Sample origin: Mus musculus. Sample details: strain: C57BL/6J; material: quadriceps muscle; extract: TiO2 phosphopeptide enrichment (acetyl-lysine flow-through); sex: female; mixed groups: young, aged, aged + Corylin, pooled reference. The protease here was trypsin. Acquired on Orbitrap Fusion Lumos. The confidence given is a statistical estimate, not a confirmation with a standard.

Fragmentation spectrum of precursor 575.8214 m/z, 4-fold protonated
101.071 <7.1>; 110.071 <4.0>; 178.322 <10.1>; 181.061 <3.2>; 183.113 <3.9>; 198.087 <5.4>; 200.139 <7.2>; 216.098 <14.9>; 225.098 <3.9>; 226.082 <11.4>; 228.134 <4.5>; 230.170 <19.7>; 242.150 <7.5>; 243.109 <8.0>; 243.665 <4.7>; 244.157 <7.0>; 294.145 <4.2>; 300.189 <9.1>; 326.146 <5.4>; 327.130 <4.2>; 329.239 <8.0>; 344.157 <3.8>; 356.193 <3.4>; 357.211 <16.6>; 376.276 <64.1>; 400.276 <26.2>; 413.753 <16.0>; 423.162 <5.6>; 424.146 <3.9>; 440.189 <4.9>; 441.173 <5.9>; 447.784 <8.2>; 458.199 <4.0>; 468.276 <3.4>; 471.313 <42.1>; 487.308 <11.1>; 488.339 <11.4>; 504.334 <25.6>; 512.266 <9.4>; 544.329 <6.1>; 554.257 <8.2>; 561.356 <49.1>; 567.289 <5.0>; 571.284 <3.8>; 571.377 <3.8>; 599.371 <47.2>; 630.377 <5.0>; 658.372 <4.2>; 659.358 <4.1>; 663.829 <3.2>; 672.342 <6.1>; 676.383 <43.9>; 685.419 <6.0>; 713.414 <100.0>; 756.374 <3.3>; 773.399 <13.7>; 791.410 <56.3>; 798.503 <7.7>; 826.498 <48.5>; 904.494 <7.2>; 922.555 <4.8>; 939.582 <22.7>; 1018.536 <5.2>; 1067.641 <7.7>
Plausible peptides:
1) (tmt)-VAAQNLIQNTNIDN(deam)GQK(tmt) 0.99
Mods: a TMT 6/10/11-plex tag on the N-terminus, deamidation on N14 and a TMT 6/10/11-plex tag on K17
Theoretical neutral mass: 2299.2538 Da
Explained intensity: 81%
Bond coverage: 15 of 16
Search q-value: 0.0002
Source protein: Mediator of RNA polymerase II transcription subunit 29 (Med29, Q9DB91)
Species: Mus musculus
Observed mass: 2299.256 Da
Residues the ladder does not order: N9-T10
Peaks accounted for:
101.071 <7.1> immonium Q; 110.071 <4.0> unknown; 178.322 <10.1> unknown; 181.061 <3.2> unknown; 183.113 <3.9> unknown; 198.087 <5.4> int(NT-H2O); 200.139 <7.2> int(NL-CO); 216.098 <14.9> int(NT); 225.098 <3.9> unknown; 226.082 <11.4> unknown; 228.134 <4.5> int(NL); 230.170 <19.7> cleaved tag; 242.150 <7.5> int(IQ); 243.109 <8.0> int(QN); 243.665 <4.7> unknown; 244.157 <7.0> y2-NH3(2+); 294.145 <4.2> unknown; 300.189 <9.1> unknown; 326.146 <5.4> int(QNT-H2O); 327.130 <4.2> unknown; 329.239 <8.0> b1; 344.157 <3.8> int(QNT); 356.193 <3.4> int(QNL); 357.211 <16.6> unknown; 376.276 <64.1> y1; 400.276 <26.2> b2; 413.753 <16.0> unknown; 423.162 <5.6> unknown; 424.146 <3.9> unknown; 440.189 <4.9> unknown; 441.173 <5.9> unknown; 447.784 <8.2> unknown; 458.199 <4.0> int(QNTN); 468.276 <3.4> unknown; 471.313 <42.1> b3; 487.308 <11.1> y2-NH3; 488.339 <11.4> unknown; 504.334 <25.6> y2; 512.266 <9.4> unknown; 544.329 <6.1> y3-NH3; 554.257 <8.2> unknown; 561.356 <49.1> y3; 567.289 <5.0> unknown; 571.284 <3.8> unknown; 571.377 <3.8> a4; 599.371 <47.2> b4; 630.377 <5.0> unknown; 658.372 <4.2> y4-H2O; 659.358 <4.1> y4-NH3; 663.829 <3.2> unknown; 672.342 <6.1> y10-H2O(2+); 676.383 <43.9> y4; 685.419 <6.0> a5; 713.414 <100.0> b5; 756.374 <3.3> unknown; 773.399 <13.7> y5-H2O; 791.410 <56.3> y5; 798.503 <7.7> a6; 826.498 <48.5> b6; 904.494 <7.2> y6; 922.555 <4.8> b7-NH3; 939.582 <22.7> b7; 1018.536 <5.2> y7; 1067.641 <7.7> b8